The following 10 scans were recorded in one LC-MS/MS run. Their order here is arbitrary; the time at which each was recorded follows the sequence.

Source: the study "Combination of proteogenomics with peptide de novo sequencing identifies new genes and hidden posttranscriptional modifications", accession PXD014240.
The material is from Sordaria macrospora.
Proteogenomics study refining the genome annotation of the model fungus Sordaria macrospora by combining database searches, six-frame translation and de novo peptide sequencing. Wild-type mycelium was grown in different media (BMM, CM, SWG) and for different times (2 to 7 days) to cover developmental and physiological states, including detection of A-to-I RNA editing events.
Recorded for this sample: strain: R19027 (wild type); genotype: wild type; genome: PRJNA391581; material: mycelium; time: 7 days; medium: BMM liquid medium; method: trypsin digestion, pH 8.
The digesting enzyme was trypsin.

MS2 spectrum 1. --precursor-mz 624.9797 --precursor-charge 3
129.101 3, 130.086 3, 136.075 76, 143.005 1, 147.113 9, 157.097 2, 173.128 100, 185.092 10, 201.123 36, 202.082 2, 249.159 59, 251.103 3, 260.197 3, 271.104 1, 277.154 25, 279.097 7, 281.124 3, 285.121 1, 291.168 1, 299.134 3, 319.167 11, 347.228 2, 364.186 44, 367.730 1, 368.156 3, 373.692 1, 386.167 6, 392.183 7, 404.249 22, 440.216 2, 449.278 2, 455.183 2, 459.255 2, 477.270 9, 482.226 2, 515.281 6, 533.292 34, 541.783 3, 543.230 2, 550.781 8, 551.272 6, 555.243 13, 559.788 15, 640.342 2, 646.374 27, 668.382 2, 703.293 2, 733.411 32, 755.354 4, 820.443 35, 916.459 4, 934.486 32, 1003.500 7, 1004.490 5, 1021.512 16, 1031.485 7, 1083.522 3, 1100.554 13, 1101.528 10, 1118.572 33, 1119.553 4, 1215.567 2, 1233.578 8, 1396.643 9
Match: SLYIYDPSNSSIEGSIK, secure, 99%
Annotation:
| m/z | ion |
|---|---|
| 173.13 | a2 |
| 136.08 | immonium Y |
| 249.16 | internal LY-CO |
| 364.19 | b3 |
| 201.12 | b2 |
| 820.44 | y8 |
| 533.29 | y5 |
| 1118.57 | y11 |
| 934.49 | y9 |
| 733.41 | y7 |
| 646.37 | y6 |
| 277.15 | internal LY |
| 404.25 | y4 |
| 1021.51 | y10 |
| 559.79 | y11++ |
| 1100.55 | y11-H2O |
| 555.24 | internal YIYD |
| 185.09 | internal PS |
| 1101.53 | y11-NH3 |
| 147.11 | y1 |
| 477.27 | b4 |
| 1396.64 | y13 |
| 550.78 | y11-H2O++ |
| 1233.58 | y12 |
| 392.18 | internal IYD |
| 1003.50 | y10-H2O |
| 279.10 | internal YD |
| 551.27 | y11-NH3++ |
| 386.17 | internal PSNS |
| 515.28 | y5-H2O |
| 1004.49 | y10-NH3 |
| 916.46 | y9-H2O |
| 755.35 | b6 |
| 260.20 | y2 |
| 299.13 | internal PSN |
| 251.10 | internal YD-CO |
| 281.12 | internal PSN-H2O |
| 130.09 | y1-NH3 |
| 129.10 | y1-H2O |
| 1215.57 | y12-H2O |
| 202.08 | internal SN |
| 640.34 | b5 |
| 157.10 | internal PS-CO |
| 449.28 | a4 |
| 459.26 | b4-H2O |
| 347.23 | y3 |
| 440.22 | internal YIY |
Elution time: 62.0 minutes

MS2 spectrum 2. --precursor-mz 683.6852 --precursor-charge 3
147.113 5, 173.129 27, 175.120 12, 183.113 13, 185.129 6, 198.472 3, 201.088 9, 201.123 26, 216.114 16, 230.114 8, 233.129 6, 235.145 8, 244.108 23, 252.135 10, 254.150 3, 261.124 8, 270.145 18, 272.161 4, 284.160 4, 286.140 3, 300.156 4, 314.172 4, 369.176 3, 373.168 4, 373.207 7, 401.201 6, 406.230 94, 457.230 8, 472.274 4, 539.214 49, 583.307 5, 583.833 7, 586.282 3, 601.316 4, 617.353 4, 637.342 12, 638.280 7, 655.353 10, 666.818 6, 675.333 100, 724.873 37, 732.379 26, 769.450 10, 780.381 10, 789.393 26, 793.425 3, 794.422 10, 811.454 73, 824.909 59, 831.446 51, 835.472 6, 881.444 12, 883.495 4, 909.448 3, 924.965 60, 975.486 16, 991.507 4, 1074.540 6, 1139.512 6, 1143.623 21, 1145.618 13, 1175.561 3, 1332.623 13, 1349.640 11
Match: VTSLAEVPYYDPNAPTRR, secure, 99%
Annotation:
| m/z | ion |
|---|---|
| 675.33 | y11++ |
| 406.23 | y7++ |
| 811.45 | y7 |
| 924.97 | y16++ |
| 824.91 | y14++ |
| 539.21 | internal PYYD |
| 724.87 | y12++ |
| 173.13 | a2 |
| 201.12 | b2 |
| 789.39 | y13++ |
| 270.15 | b3-H2O |
| 975.49 | y17++ |
| 183.11 | b2-H2O |
| 1332.62 | y11-NH3 |
| 637.34 | internal PNAPTR |
| 175.12 | y1 |
| 881.44 | y15++ |
| 1349.64 | y11 |
| 780.38 | y13-H2O++ |
| 794.42 | y7-NH3 |
| 201.09 | internal AE |
| 261.12 | internal PY |
| 373.21 | internal TSLA |
| 233.13 | internal PY-CO |
| 401.20 | internal SLAE |
| 666.82 | y11-NH3++ |
| 185.13 | internal LA |
| 583.31 | b6-H2O |
| 314.17 | internal LAE |
| 601.32 | b6 |
| 472.27 | b5 |
| 300.16 | internal AEV |
| 272.16 | internal SLA |
| 909.45 | y8-NH3 |
| 254.15 | internal SLA-H2O |
Elution time: 47.5 minutes

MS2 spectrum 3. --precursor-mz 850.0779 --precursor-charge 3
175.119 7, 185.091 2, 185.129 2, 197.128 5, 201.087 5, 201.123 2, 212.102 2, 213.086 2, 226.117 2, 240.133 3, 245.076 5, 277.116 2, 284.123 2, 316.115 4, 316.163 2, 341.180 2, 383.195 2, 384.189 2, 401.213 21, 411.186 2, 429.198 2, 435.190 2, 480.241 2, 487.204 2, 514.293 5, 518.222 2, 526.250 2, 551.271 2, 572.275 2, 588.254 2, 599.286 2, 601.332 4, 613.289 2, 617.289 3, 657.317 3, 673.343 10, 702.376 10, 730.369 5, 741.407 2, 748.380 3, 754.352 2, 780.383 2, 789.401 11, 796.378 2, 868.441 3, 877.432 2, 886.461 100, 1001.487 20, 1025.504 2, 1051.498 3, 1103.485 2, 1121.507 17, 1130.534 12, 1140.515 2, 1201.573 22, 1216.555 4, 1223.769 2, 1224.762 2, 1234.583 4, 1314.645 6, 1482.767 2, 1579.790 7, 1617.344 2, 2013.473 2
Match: VSFEATLEEDILAEDPSTSLPER, secure, 99%
Annotation:
| m/z | ion |
|---|---|
| 886.46 | y8 |
| 1201.57 | y11 |
| 401.21 | y3 |
| 1001.49 | y9 |
| 1121.51 | b10 |
| 1130.53 | y10 |
| 789.40 | y7 |
| 702.38 | y6 |
| 175.12 | y1 |
| 1314.65 | y12 |
| 201.09 | internal EA |
| 730.37 | b7-H2O |
| 245.08 | internal ED |
| 514.29 | y4 |
| 1234.58 | b11 |
| 601.33 | y5 |
| 1216.56 | b11-H2O |
| 316.12 | internal AED |
| 868.44 | y8-H2O |
| 617.29 | b6-H2O |
| 748.38 | b7 |
| 185.09 | internal PS |
| 487.20 | internal LEED |
| 316.16 | b3-H2O |
| 429.20 | internal LAED |
| 384.19 | y3-NH3 |
| 185.13 | internal LA |
| 877.43 | b8 |
| 201.12 | internal SL |
| 1103.49 | b10-H2O |
| 277.12 | internal FE |
| 213.09 | internal DP |
Elution time: 89.4 minutes

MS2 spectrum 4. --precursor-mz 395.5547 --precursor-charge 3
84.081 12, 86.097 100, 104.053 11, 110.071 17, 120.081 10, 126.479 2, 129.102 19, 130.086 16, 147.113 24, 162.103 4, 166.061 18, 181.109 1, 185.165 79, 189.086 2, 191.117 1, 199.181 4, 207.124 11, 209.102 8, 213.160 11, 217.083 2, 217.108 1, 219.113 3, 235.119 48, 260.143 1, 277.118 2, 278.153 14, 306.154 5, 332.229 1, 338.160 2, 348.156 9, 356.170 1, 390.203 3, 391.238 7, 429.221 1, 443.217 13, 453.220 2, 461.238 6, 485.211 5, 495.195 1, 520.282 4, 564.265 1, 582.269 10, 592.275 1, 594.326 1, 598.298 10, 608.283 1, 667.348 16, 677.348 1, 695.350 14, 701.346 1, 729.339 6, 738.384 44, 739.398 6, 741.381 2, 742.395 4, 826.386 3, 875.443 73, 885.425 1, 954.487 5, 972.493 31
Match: VIPHAFELMK, secure, 99%
Annotation:
| m/z | ion |
|---|---|
| 86.10 | immonium L/I |
| 185.17 | a2 |
| 875.44 | y7 |
| 235.12 | internal PH |
| 738.38 | y6 |
| 972.49 | y8 |
| 147.11 | y1 |
| 129.10 | y1-H2O |
| 110.07 | immonium H |
| 667.35 | y5 |
| 130.09 | y1-NH3 |
| 278.15 | y2 |
| 695.35 | internal PHAFEL |
| 84.08 | immonium K-NH3 |
| 104.05 | immonium M |
| 213.16 | b2 |
| 207.12 | internal PH-CO |
| 582.27 | internal PHAFE |
| 120.08 | immonium F |
| 348.16 | internal AFE |
| 209.10 | internal HA |
| 391.24 | y3 |
| 461.24 | internal AFEL |
| 485.21 | internal HAFE |
| 954.49 | y8-H2O |
| 306.15 | internal PHA |
| 520.28 | y4 |
| 390.20 | internal FEL |
| 219.11 | internal AF |
| 277.12 | internal FE |
| 356.17 | internal HAF |
| 181.11 | internal HA-CO |
| 191.12 | internal AF-CO |
| 260.14 | y2-H2O |
| 429.22 | y7-H2O++ |
Elution time: 44.0 minutes

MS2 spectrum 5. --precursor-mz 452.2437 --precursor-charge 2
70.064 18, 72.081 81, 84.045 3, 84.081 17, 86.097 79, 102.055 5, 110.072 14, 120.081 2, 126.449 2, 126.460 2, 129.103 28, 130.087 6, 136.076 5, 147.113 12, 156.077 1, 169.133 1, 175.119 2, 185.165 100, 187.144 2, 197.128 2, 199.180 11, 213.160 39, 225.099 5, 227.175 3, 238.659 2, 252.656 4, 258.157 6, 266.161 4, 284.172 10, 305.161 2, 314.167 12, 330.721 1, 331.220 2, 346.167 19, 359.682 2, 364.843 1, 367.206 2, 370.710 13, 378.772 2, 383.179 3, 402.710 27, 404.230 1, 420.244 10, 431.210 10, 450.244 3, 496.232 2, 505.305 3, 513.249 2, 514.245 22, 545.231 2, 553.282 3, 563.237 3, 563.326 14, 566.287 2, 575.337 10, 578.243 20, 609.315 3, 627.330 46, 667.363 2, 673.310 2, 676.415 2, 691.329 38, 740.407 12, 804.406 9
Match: VLLM(ox)M(ox)HK, secure, 99%
Annotation:
| m/z | ion |
|---|---|
| 185.17 | a2 |
| 72.08 | immonium V |
| 86.10 | immonium L/I |
| 627.33 | y5-CH4SO |
| 213.16 | b2 |
| 691.33 | y5 |
| 129.10 | y1-H2O |
| 402.71 | y6++ |
| 514.25 | y4-CH4SO |
| 578.24 | y4 |
| 346.17 | y5++ |
| 84.08 | immonium K-NH3 |
| 110.07 | immonium H |
| 370.71 | y6-CH4SO++ |
| 314.17 | y5-CH4SO++ |
| 147.11 | y1 |
| 199.18 | internal LL-CO |
| 420.24 | parent-CH4SO++ |
| 284.17 | y2 |
| 431.21 | y3 |
| 804.41 | y6 |
| 130.09 | y1-NH3 |
| 266.16 | y2-H2O |
| 227.18 | internal LL |
| 367.21 | y3-CH4SO |
Elution time: 9.0 minutes

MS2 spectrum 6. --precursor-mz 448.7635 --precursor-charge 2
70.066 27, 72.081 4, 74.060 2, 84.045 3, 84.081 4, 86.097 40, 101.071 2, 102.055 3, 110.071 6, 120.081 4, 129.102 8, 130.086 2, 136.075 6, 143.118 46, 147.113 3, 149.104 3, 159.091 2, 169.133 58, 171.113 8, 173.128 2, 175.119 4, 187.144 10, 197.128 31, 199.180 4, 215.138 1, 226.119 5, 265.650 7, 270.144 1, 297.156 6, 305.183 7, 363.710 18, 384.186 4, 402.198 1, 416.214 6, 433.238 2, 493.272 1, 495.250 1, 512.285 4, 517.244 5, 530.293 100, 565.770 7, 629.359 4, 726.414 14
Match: GIPVPQASK, secure, 99%
Annotation:
| m/z | ion |
|---|---|
| 530.29 | y5 |
| 169.13 | internal PV-CO |
| 143.12 | a2 |
| 86.10 | immonium L/I |
| 197.13 | internal PV |
| 70.07 | immonium P |
| 363.71 | y7++ |
| 726.41 | y7 |
| 129.10 | y1-H2O |
| 171.11 | b2 |
| 265.65 | y5++ |
| 305.18 | y3 |
| 297.16 | internal PQA |
| 416.21 | y4-NH3 |
| 226.12 | internal PQ |
| 72.08 | immonium V |
| 84.08 | immonium K-NH3 |
| 512.29 | y5-H2O |
| 629.36 | y6 |
| 384.19 | internal PQAS |
| 147.11 | y1 |
| 84.05 | immonium Q-NH3 |
| 101.07 | immonium Q |
| 130.09 | y1-NH3 |
| 433.24 | y4 |
Elution time: 23.4 minutes

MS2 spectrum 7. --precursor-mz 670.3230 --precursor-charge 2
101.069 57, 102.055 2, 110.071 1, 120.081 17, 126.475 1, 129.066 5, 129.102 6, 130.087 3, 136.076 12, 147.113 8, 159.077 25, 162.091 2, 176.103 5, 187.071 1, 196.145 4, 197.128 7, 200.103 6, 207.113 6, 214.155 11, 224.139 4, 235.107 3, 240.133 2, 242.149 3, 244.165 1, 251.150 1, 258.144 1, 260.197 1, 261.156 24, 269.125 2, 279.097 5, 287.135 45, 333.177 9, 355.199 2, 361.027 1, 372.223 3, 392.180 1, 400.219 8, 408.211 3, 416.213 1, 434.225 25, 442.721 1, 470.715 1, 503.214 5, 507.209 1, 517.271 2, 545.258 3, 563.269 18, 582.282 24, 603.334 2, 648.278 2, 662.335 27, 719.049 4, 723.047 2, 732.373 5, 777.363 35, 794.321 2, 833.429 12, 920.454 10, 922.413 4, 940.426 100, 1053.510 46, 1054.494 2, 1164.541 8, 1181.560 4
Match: SAQIYDVETGEK, secure, 99%
Annotation:
| m/z | ion |
|---|---|
| 940.43 | y8 |
| 1053.51 | y9 |
| 287.14 | b3 |
| 662.34 | y6 |
| 434.23 | y4 |
| 159.08 | b2 |
| 582.28 | y10-H2O++ |
| 563.27 | y5 |
| 136.08 | immonium Y |
| 214.16 | internal QI-CO |
| 333.18 | y3 |
| 147.11 | y1 |
| 400.22 | b4 |
| 1164.54 | y10-NH3 |
| 129.10 | y1-H2O |
| 200.10 | internal AQ |
| 279.10 | internal YD |
| 922.41 | y8-H2O |
| 1181.56 | y10 |
| 372.22 | a4 |
| 242.15 | internal QI |
| 545.26 | y5-H2O |
| 130.09 | y1-NH3 |
| 102.06 | immonium E |
| 269.13 | b3-H2O |
| 416.21 | y4-H2O |
| 187.07 | internal GE |
| 507.21 | internal YDVE |
| 392.18 | internal IYD |
| 470.72 | y8++ |
| 258.14 | y2-H2O |
Elution time: 28.3 minutes

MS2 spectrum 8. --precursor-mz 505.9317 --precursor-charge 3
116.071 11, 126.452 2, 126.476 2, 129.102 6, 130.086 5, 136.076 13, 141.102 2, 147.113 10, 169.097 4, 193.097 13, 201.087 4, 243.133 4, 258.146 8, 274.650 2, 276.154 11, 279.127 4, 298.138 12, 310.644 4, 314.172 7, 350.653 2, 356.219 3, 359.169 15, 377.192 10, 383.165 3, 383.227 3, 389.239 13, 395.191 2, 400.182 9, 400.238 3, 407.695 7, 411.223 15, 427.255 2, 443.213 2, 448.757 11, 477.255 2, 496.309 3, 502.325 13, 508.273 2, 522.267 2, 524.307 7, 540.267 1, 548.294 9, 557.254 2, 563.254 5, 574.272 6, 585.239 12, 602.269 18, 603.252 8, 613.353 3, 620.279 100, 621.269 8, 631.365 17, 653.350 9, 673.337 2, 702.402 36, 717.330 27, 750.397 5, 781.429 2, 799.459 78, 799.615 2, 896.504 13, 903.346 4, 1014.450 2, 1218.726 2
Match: GYRQDPPAELLEK, secure, 99%
Annotation:
| m/z | ion |
|---|---|
| 620.28 | b5 |
| 799.46 | y7 |
| 702.40 | y6 |
| 717.33 | b6 |
| 602.27 | b5-H2O |
| 631.37 | y5 |
| 411.22 | internal PAEL |
| 359.17 | b6++ |
| 193.10 | a2 |
| 389.24 | y3 |
| 502.33 | y4 |
| 896.50 | y8 |
| 136.08 | immonium Y |
| 298.14 | internal PAE |
| 276.15 | y2 |
| 448.76 | y8++ |
| 147.11 | y1 |
| 377.19 | b3 |
| 653.35 | internal PAELLE |
| 603.25 | b5-NH3 |
| 258.15 | y2-H2O |
| 524.31 | internal PAELL |
| 314.17 | internal AEL |
| 407.70 | b7++ |
| 129.10 | y1-H2O |
| 130.09 | y1-NH3 |
| 563.25 | internal YRQD |
| 243.13 | internal EL |
| 169.10 | internal PA |
| 201.09 | internal AE |
| 310.64 | b5++ |
| 613.35 | y5-H2O |
| 356.22 | internal ELL |
| 141.10 | internal PA-CO |
| 508.27 | internal PPAEL |
| 395.19 | internal PPAE |
| 443.21 | b8++ |
| 427.26 | internal AELL |
| 350.65 | b6-NH3++ |
Elution time: 31.5 minutes

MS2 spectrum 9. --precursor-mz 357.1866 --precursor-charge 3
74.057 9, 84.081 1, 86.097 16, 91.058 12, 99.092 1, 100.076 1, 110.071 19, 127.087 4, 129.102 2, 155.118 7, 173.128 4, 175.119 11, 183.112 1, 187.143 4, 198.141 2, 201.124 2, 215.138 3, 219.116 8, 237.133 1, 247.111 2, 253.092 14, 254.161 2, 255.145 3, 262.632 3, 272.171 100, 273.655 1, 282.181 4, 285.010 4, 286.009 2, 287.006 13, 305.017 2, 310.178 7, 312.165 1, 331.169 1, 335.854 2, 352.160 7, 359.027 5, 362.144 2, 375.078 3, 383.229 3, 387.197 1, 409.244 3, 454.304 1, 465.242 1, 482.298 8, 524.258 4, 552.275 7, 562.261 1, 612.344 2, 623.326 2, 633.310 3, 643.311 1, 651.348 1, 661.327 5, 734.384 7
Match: M(ox)VSLVHDPR, secure, 99%
Annotation:
| m/z | ion |
|---|---|
| 272.17 | y2 |
| 110.07 | immonium H |
| 86.10 | immonium L/I |
| 253.09 | internal HD |
| 175.12 | y1 |
| 219.12 | a2 |
| 482.30 | b5-CH4SO |
| 352.16 | internal VHD |
| 734.38 | b7-CH4SO |
| 173.13 | internal SL-CO |
| 524.26 | y4 |
| 255.15 | y2-NH3 |
| 383.23 | b4-CH4SO |
| 262.63 | y4++ |
| 201.12 | internal SL |
| 623.33 | y5 |
| 335.85 | parent-CH4SO+++ |
| 247.11 | b2 |
| 254.16 | y2-H2O |
| 465.24 | internal LVHD |
| 387.20 | y3 |
| 237.13 | internal VH |
| 312.17 | y5++ |
| 183.11 | b2-CH4SO |
Elution time: 18.5 minutes

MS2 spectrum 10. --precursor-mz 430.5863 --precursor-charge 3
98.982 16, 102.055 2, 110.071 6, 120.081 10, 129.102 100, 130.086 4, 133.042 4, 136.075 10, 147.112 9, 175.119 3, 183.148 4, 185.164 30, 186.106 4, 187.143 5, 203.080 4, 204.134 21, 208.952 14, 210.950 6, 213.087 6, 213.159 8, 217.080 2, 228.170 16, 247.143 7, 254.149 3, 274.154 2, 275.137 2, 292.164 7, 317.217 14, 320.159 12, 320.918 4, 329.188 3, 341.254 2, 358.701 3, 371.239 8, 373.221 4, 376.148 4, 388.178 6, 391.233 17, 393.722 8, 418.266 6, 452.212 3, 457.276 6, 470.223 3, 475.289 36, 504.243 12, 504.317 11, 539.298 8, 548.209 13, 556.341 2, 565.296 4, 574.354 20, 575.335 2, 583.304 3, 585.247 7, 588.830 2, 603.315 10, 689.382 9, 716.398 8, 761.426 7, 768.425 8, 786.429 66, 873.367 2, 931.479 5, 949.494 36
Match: IVKYPDVGTLGK, secure, 99%
Annotation:
| m/z | ion |
|---|---|
| 129.10 | y1-H2O |
| 786.43 | y8 |
| 949.49 | y9 |
| 475.29 | y5 |
| 185.16 | a2 |
| 204.13 | y2 |
| 574.35 | y6 |
| 391.23 | internal VKY |
| 228.17 | internal VK |
| 317.22 | y3 |
| 504.24 | internal KYPD |
| 504.32 | b4 |
| 136.08 | immonium Y |
| 689.38 | y7 |
| 147.11 | y1 |
| 716.40 | b6 |
| 393.72 | y8++ |
| 768.43 | y8-H2O |
| 213.16 | b2 |
| 539.30 | y10++ |
| 292.16 | internal KY |
| 457.28 | y5-H2O |
| 418.27 | y4 |
| 213.09 | internal PD |
| 931.48 | y9-H2O |
| 376.15 | internal YPD |
| 130.09 | y1-NH3 |
| 583.30 | internal PDVGTL |
| 470.22 | internal PDVGT |
| 358.70 | b6++ |
| 588.83 | y11++ |
| 341.25 | b3 |
| 556.34 | y6-H2O |
Elution time: 34.1 minutes